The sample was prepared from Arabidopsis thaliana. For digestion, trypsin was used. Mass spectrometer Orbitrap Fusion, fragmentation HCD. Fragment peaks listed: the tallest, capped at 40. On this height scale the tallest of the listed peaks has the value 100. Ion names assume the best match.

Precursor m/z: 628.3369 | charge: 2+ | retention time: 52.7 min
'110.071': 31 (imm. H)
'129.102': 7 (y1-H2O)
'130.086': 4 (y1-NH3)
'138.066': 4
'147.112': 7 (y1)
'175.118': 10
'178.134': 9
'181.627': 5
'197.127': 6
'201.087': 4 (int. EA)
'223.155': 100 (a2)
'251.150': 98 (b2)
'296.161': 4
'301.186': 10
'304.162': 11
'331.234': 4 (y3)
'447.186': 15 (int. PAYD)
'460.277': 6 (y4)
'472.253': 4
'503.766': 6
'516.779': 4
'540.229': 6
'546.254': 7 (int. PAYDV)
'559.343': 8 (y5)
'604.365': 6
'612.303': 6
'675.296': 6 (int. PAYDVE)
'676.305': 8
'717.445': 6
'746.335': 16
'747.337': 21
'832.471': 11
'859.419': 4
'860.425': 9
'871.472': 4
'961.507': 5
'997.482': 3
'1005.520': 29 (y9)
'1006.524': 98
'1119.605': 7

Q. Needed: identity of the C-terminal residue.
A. Lysine, i.e. K.

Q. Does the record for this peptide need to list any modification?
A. The answer is no.

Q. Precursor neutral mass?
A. That works out to 1254.659 Da: (m/z − 1.00728) × 2.

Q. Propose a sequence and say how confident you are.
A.
- HLPAYDVEAIK, probability 0.99

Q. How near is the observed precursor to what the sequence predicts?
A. Theoretical m/z = 628.3377, thus error = -1.3 ppm.